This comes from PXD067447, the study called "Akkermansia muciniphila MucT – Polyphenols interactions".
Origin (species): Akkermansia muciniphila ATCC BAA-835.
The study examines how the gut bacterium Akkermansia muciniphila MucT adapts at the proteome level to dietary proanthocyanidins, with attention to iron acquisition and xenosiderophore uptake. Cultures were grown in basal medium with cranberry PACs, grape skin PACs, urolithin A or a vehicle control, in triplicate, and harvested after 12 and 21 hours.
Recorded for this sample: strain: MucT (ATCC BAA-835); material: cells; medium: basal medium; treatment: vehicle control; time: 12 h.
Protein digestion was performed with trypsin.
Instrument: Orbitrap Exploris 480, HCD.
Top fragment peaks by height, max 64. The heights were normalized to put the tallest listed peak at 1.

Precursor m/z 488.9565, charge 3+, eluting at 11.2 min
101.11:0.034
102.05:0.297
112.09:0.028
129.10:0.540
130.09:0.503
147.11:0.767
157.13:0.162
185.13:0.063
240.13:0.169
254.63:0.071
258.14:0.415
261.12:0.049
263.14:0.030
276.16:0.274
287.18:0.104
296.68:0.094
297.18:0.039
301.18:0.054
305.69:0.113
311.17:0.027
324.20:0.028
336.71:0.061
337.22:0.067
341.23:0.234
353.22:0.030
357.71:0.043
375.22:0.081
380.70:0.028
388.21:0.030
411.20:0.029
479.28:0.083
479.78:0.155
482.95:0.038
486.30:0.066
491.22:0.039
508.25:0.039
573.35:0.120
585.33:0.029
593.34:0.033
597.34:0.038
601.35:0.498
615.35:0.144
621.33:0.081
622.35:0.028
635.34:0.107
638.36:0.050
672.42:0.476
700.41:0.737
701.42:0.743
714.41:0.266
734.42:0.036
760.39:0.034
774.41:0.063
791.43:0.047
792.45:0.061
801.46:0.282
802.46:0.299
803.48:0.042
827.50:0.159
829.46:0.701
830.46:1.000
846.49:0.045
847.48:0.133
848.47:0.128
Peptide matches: {"QGKNPLIVEGKGPK": 0.99}
Mods: none; Molecular formula: C65H113N19O19; Calculated mass: 1463.8460 Da; Mass error: +1.1 ppm; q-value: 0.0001; Neutral mass: 1463.848 Da
Assigned peaks: {"y1": 147.11, "y1-H2O": 129.10, "y1-NH3": 130.09, "imm(E)": 102.05, "y7": 714.41, "y8": 827.50, "y6": 615.35, "b6-NH3": 621.33, "b5-NH3++": 254.63, "y5": 486.30, "y3": 301.18, "b6": 638.36, "y7++": 357.71, "b5-NH3": 508.25, "precursor-H2O+++": 482.95, "y6-H2O": 597.34, "b7-NH3": 734.42, "imm(K)": 101.11, "b5++": 263.14, "b4-NH3": 411.20, "b6-NH3++": 311.17}
Probably mixed in: ALRPYVEK (2+), giving b2 185.13, y2 276.16, b3 341.23, y3 375.22, b5 601.35, y5 635.34, b6 700.41, b7 829.46